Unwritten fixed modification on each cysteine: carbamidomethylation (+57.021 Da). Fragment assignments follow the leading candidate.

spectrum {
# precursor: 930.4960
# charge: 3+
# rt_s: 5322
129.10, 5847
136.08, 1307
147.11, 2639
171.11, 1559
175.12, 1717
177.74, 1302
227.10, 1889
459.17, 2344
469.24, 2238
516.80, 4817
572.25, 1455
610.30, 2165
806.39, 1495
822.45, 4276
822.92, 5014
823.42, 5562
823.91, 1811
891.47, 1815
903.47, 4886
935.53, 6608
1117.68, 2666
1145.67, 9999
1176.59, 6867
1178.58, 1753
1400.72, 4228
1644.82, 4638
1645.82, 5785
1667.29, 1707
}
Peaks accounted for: 147.11: y1 +K, 1176.59: y9, 1644.82: y14, 822.92: y14 2+, 610.30: b6, 822.45: b8 +IV, 935.53: b9 +L, 516.80: b10 2+ +P, 1145.67: b11 +I, 129.10: y1-H2O, 1400.72: y12-H2O, 1117.68: a11, 227.10: int(PE), 469.24: int(PEGGK), 823.42: y14 2+ isotope, 1645.82: y14 isotope
Suggested sequence: SPGRPDIVLPIPEGGKPQCPWFTLK - 90%
Precursor mass error: -2.6 ppm; Matched intensity: 76%; Organism: Solanum lycopersicum

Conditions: Sample species: Solanum lycopersicum. Experimental condition: strain: Micro-Tom; material: stamens from 10 mm floral buds. The proteins had been digested by trypsin. Mass spectrometer: Q Exactive.